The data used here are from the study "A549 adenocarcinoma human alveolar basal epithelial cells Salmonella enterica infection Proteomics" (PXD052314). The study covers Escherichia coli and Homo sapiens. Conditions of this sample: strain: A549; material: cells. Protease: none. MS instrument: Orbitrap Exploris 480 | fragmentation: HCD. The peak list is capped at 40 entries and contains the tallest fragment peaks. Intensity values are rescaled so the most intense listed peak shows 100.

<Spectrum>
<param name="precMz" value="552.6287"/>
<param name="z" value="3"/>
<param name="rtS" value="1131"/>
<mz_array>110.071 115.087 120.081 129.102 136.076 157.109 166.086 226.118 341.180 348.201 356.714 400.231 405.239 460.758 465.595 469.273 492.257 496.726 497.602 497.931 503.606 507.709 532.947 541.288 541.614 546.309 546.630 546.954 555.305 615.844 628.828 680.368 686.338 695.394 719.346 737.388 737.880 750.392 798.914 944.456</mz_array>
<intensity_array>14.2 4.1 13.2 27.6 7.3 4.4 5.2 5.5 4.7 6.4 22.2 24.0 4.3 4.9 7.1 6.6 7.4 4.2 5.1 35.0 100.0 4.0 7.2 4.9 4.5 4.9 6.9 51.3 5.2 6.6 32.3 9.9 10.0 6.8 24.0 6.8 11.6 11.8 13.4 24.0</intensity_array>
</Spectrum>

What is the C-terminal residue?
Phenylalanine, written F.

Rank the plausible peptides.
RKDVGRPQPGRENF (very high, 99%)

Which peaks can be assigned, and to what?
546.954 precursor-NH3³⁺, 628.828 y11²⁺, 719.346 y6, 400.231 b3, 944.456 y8, 356.714 b6²⁺, 120.081 immonium F, 750.392 y13²⁺, 686.338 y12²⁺, 680.368 b12-NH3²⁺, 546.630 precursor-H2O³⁺, 695.394 b6-NH3, 737.388 b13-NH3²⁺, 615.844 b11-NH3²⁺, 469.273 b8²⁺, 348.201 b6-NH3²⁺, 226.118 int PQ, 166.086 y1, 546.309 b10²⁺, 460.758 b8-NH3²⁺, 405.239 b7²⁺